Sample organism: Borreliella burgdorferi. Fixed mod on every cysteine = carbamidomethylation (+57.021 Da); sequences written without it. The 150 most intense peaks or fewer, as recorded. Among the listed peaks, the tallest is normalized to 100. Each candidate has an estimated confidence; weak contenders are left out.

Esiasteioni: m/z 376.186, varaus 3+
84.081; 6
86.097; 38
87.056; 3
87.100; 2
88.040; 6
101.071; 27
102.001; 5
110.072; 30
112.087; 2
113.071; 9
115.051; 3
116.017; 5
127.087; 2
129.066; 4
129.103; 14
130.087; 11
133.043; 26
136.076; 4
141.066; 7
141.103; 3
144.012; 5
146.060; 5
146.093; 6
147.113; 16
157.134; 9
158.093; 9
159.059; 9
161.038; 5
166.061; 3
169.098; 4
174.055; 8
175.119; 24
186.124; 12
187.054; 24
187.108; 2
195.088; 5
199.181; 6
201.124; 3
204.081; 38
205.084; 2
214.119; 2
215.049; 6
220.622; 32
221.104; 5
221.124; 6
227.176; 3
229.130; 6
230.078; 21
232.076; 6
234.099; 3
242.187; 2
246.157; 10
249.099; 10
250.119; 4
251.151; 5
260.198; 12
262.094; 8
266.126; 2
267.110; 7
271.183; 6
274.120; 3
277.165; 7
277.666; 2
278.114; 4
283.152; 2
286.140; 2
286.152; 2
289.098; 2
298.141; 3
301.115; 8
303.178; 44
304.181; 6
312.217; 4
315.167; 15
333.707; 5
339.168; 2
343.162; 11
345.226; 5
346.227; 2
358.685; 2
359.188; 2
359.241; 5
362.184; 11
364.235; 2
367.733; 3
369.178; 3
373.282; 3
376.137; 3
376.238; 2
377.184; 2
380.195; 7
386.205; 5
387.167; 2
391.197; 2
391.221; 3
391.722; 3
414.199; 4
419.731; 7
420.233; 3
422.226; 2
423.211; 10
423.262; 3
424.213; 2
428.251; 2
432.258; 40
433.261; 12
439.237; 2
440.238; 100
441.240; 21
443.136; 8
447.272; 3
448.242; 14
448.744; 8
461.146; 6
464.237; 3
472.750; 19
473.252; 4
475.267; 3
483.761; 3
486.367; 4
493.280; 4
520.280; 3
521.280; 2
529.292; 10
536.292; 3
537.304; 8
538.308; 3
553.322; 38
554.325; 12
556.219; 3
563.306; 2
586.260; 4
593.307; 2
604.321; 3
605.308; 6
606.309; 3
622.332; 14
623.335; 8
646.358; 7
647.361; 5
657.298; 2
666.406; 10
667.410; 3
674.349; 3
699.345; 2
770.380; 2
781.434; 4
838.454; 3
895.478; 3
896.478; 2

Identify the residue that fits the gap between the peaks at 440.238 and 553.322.
Here the gap is 113.084, a match for leucine or isoleucine (L/I) with its residue mass of 113.084.

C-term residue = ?
Arginine [R].

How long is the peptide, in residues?
Residue count: 11.

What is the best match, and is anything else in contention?
CAGGDLIHGAR
Confidence in the match: high
Alternative assignments: none

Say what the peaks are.
- immonium L/I, 86.097
- int GG-CO, 87.056
- immonium L/I isotope, 87.100
- immonium D, 88.040
- int AG-CO, 101.071
- immonium H, 110.072
- immonium R-NH3, 112.087
- int GG, 115.051
- int AG, 129.066
- a1, 133.043
- y1-NH3, 158.093
- y1, 175.119
- int HG, 195.088
- int LI-CO, 199.181
- a2, 204.081
- a2 isotope, 205.084
- y4++, 220.622
- y4++ isotope, 221.124
- int LI, 227.176
- y2-NH3, 229.130
- int GGD, 230.078
- b2, 232.076
- y2, 246.157
- int IH, 251.151
- int HGA, 266.126
- y5++, 277.165
- y5++ isotope, 277.666
- int GDL, 286.140
- y3-NH3, 286.152
- b3, 289.098
- int AGGD, 301.115
- y3, 303.178
- y3 isotope, 304.181
- y6++, 333.707
- int GGDL, 343.162
- int LIH, 364.235
- y7++, 391.221
- y7++ isotope, 391.722
- y8++, 419.731
- y8++ isotope, 420.233
- y4-H2O, 422.226
- y4-NH3, 423.211
- y4-NH3 isotope, 424.213
- y9-H2O++, 439.237
- y4, 440.238
- y4 isotope, 441.240
- b5-H2O, 443.136
- y9++, 448.242
- y9++ isotope, 448.744
- b5, 461.146
- y10++, 483.761
- y5-NH3, 536.292
- y5, 553.322
- y5 isotope, 554.325
- b6-H2O, 556.219
- y6, 666.406
- y6 isotope, 667.410
- y7, 781.434
- y8, 838.454
- y9, 895.478
- y9 isotope, 896.478

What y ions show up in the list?
y1, y2, y3, y4, y5, y6, y7, y8, y9 and y10.

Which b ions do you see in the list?
b2, b3 and b5.

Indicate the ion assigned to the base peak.
m/z 440.238, ion y4, the last 4 residues (HGAR), charge 1+.

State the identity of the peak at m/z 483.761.
That's y10++ at m/z 483.761, in other words the last 10 residues (AGGDLIHGAR), charge 2+.